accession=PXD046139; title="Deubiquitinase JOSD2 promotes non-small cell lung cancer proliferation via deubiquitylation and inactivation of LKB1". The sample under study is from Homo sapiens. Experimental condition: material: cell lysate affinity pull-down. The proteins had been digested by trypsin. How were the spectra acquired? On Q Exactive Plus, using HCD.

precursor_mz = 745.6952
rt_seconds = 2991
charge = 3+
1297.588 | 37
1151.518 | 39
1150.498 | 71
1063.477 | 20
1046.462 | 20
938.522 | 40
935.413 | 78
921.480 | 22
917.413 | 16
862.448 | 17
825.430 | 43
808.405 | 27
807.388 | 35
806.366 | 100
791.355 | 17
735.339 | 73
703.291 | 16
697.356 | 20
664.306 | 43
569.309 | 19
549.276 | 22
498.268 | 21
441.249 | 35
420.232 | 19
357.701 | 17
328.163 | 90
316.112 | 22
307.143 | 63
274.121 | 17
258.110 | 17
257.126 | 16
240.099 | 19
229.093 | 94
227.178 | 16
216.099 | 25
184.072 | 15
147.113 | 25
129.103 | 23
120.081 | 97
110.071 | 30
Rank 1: NNVLQQQLFSQEAADEIC[+57.0215]K, 99%
Mods: carbamidomethylation on C18 | Chemical formula: C94H151N27O34S | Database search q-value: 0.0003 | Taxon: Homo sapiens | Precursor neutral mass: 2234.064 Da | Termini: one end was not made by the enzyme | Stretches of unproven order: none
Peak identities: imm(F) 120.081, y1-H2O 129.103, y1 147.113, int SQ 216.099, b2 229.093, int QE-H2O 240.099, int QQ 257.126, int QE 258.110, int IC[+57.0215] 274.121, y2 307.143, b3 328.163, y3 420.232, b4 441.249, int LQQQ 498.268, y4 549.276, b5 569.309, y5 664.306, b6 697.356, y6 735.339, y7 806.366, b7-NH3 808.405, b7 825.430, y8-H2O 917.413, b8-NH3 921.480, y8 935.413, b8 938.522, y9-NH3 1046.462, y9 1063.477, y10 1150.498, y11 1297.588